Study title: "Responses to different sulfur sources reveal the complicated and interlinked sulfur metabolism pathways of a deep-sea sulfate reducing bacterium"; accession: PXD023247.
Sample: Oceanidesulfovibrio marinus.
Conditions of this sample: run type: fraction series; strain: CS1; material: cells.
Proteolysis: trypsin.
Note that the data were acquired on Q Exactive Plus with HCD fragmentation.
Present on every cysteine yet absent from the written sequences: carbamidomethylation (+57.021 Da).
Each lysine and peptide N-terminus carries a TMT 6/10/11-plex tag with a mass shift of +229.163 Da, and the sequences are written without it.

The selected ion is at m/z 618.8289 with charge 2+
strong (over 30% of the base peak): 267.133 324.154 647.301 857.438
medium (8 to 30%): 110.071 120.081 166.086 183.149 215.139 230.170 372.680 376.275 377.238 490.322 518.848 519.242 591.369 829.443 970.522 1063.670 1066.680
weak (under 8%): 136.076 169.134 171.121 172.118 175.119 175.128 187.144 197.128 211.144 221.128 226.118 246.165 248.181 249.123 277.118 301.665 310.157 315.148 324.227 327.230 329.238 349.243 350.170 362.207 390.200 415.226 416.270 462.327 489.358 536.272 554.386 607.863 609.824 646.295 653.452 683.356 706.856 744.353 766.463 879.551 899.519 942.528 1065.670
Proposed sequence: CEQPLLTF (confidence 99%)
Mods: only the fixed ones
Calculated mass: 1235.6423 Da
Mass error: +0.8 ppm
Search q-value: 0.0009
Observed mass: 1235.643 Da
Order taken from the database: none
Explained peaks: 120.081: imm. F, 166.086: y1, 183.149: int(PL-28), 187.144: int(LT-28), 197.128: int(LT-18), 211.144: int(PL), 215.139: int(LT), 226.118: int(QP), 230.170: tag ion, 249.123: y2-18, 267.133: y2, 324.227: int(PLL), 362.207: a1, 390.200: b1, 519.242: b2, 609.824: precursor-18^2, 647.301: b3, 744.353: b4, 829.443: y7-18, 857.438: b5, 942.528: a6, 970.522: b6